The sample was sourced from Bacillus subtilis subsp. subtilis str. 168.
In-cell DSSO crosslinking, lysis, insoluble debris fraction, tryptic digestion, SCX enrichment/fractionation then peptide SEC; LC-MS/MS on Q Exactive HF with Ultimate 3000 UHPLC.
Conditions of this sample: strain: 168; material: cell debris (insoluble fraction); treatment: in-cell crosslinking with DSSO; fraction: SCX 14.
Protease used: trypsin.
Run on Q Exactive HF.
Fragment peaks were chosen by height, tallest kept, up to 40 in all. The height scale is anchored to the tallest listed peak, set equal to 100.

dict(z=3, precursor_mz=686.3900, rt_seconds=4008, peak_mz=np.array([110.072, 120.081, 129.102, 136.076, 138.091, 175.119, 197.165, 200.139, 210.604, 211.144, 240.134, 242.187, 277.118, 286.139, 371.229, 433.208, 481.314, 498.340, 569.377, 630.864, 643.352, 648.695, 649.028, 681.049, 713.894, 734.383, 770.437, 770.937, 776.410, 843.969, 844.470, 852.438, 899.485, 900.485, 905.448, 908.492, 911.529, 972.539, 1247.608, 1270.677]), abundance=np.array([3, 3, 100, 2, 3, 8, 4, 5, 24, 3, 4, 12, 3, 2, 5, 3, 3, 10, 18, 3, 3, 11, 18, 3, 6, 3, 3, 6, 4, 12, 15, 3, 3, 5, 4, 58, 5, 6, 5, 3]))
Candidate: IKEFIRPFDLNDAPLIR
Posterior probability: 0.99
Lower-ranked matches: n/a
PTMs: none; Molecular formula: C96H153N25O25; Calculated monoisotopic mass: 2056.1469 Da; Mass error: +0.6 ppm; Protein's organism: Bacillus subtilis; Stretches of unproven order: P7-D9, L10-D12, P14-I16
What each peak is: 175.119 (y1); 498.340 (y4); 569.377 (y5); 911.529 (y8); 1270.677 (y11); 713.894 (y12++); 770.437 (y13++); 843.969 (y14++); 908.492 (y15++); 972.539 (y16++); 648.695 (y16+++); 242.187 (b2); 371.229 (b3); 481.314 (y4-NH3); 899.485 (y15-H2O++); 120.081 (immonium F); 649.028 (y16+++ M+1); 844.470 (y14++ M+1)